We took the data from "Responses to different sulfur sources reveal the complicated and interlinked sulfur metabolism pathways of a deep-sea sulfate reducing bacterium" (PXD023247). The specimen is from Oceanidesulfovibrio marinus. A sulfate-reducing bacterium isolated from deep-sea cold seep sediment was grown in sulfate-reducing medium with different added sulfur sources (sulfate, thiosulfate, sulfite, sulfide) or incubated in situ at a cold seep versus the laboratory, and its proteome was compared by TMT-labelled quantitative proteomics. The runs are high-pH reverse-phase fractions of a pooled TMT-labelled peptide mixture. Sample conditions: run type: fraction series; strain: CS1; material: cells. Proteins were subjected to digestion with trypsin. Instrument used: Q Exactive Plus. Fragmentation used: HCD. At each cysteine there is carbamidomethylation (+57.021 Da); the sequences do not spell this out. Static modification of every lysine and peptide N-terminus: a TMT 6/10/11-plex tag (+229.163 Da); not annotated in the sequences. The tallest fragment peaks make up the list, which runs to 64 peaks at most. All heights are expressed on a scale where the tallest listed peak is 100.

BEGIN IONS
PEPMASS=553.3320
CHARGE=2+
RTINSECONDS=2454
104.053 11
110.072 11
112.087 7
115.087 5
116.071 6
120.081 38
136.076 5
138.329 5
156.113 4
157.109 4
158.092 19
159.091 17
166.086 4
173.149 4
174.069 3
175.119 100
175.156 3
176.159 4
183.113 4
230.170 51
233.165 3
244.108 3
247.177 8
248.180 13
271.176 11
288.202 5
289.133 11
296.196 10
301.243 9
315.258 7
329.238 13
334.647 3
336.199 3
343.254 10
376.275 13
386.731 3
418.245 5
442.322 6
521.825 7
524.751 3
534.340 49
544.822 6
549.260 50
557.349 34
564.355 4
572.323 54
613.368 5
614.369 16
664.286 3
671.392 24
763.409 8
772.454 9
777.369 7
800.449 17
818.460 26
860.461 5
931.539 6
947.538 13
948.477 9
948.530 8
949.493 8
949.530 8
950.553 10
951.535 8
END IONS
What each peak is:
* 175.12 = y_1
* 288.20 = y_2
* 534.34 = y_4
* 763.41 = y_6
* 343.25 = b_1
* 572.32 = b_3
* 671.39 = b_4
* 818.46 = b_5
* 931.54 = b_6
* 157.11 = y_1-H2O
* 158.09 = y_1-NH3
* 271.18 = y_2-NH3
* 418.25 = y_3-NH3
* 800.45 = b_5-H2O
* 315.26 = a_1
* 544.82 = precursor-NH3(2+)
* 112.09 = immonium R-NH3
* 120.08 = immonium F
* 230.17 = cleaved tag
Rank 1: LNDVFLR (almost certain)
Modifications: only the fixed ones
Molecular formula: C48[13C]4H85N12[15N]O13
Theoretical neutral mass: 1104.6494 Da
Precursor error: +0.0 ppm
Explained intensity: 53%
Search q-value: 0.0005
Observed mass: 1104.649 Da
Residues whose order the peaks leave open: N2-D3
Apparently also in the isolation window: VLDGWMR (2+), giving b_2 442.32, y_4 549.26, b_3 557.35, b_4 614.37, y_5 664.29, y_6 777.37